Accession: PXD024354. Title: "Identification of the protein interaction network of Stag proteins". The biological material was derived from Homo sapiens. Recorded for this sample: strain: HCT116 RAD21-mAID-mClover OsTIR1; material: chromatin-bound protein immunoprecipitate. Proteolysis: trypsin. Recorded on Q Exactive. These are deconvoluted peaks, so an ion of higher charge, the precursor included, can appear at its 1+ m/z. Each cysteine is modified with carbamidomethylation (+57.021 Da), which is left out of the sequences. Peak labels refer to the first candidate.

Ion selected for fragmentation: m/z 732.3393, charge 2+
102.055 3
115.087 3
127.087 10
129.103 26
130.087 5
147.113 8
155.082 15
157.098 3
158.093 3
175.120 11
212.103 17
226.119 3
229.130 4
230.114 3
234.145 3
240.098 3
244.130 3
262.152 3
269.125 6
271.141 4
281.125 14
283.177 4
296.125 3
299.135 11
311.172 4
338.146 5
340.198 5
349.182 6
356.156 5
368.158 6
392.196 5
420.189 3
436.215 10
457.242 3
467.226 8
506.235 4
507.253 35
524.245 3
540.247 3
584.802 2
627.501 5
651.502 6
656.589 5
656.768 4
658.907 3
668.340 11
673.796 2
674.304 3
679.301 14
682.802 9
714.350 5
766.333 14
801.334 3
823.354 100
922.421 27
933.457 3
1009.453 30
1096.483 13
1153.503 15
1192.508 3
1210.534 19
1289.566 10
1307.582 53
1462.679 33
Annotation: [(175.120, "y1"), (262.152, "y2"), (349.182, "y3"), (436.215, "y4"), (507.253, "y5"), (679.301, "y7"), (766.333, "y8"), (823.354, "y9"), (922.421, "y10"), (1009.453, "y11"), (1096.483, "y12"), (1153.503, "y13"), (1210.534, "y14"), (1307.582, "y15"), (682.802, "y16++"), (157.098, "b2"), (311.172, "b4"), (1289.566, "b16"), (158.093, "y1-NH3"), (1192.508, "y14-H2O"), (673.796, "y16-H2O++"), (524.245, "b7-H2O"), (129.103, "a2"), (283.177, "a4"), (127.087, "int(GP-CO)"), (155.082, "int(GP)"), (212.103, "int(GPG)"), (226.119, "int(SVG-H2O)"), (244.130, "int(SVG)"), (269.125, "int(GPGG)"), (299.135, "int(PGGS)"), (674.304, "y16-H2O++ isotope")]
Top candidate: VGPGGSSVGSGDASSSR
Match confidence: 99%
PTMs: none
Formula: C56H94N20O26
Monoisotopic mass: 1462.6648 Da
Explained intensity: 73%
Protein match: E3 ubiquitin-protein ligase TRIM41 (TRIM41, Q8WV44)
Species: Homo sapiens